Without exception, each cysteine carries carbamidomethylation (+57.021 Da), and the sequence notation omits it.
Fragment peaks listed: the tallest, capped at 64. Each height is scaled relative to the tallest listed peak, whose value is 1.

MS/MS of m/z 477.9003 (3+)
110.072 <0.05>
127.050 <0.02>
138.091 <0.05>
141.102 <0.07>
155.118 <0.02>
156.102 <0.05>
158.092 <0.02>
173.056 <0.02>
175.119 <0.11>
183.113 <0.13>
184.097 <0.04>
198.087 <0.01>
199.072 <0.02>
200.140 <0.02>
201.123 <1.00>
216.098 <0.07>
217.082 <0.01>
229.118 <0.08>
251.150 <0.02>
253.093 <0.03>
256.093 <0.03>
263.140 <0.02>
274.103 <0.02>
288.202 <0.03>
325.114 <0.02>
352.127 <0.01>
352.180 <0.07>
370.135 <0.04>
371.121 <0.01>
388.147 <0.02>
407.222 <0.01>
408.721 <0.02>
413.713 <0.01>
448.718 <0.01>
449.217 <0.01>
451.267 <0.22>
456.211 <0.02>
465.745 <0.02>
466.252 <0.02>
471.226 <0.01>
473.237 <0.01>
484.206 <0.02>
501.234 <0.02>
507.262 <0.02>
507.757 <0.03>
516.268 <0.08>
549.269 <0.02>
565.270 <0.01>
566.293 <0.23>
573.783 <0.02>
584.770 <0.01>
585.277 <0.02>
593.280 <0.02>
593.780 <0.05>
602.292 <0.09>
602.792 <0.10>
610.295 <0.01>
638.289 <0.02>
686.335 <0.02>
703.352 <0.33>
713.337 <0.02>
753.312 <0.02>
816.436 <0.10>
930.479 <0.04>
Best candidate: DLGDTNLHDYLR
Probability: 99%
Molecular formula: C61H94N18O22
Calculated mass: 1430.6790 Da
Precursor mass error: +0.0 ppm
Protein match: GTPase IMAP family member 4 (GIMAP4, Q9NUV9)
Protein's organism: Homo sapiens
Measured neutral mass: 1430.679 Da
Residues whose order the peaks leave open: D1-L2
Fragment matches:
- immonium H, 110.072
- y1-NH3, 158.092
- int GD, 173.056
- y1, 175.119
- int TN-H2O, 198.087
- int DT-H2O, 199.072
- a2, 201.123
- int TN, 216.098
- int DT, 217.082
- b2, 229.118
- int LH, 251.150
- int HD, 253.093
- int GDT-H2O, 256.093
- int GDT, 274.103
- y2, 288.202
- y5^2, 352.180
- int GDTN, 388.147
- y6^2, 408.721
- y3, 451.267
- y7^2, 465.745
- b5-H2O, 484.206
- y8-H2O^2, 507.262
- y8-NH3^2, 507.757
- y8^2, 516.268
- y4-NH3, 549.269
- y9-NH3^2, 565.270
- y4, 566.293
- y9^2, 573.783
- y10-H2O^2, 593.280
- y10-NH3^2, 593.780
- y10^2, 602.292
- y10^2 iso1, 602.792
- y5, 703.352
- y6, 816.436
- y7, 930.479

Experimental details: Sample from Homo sapiens. Fragmented using HCD.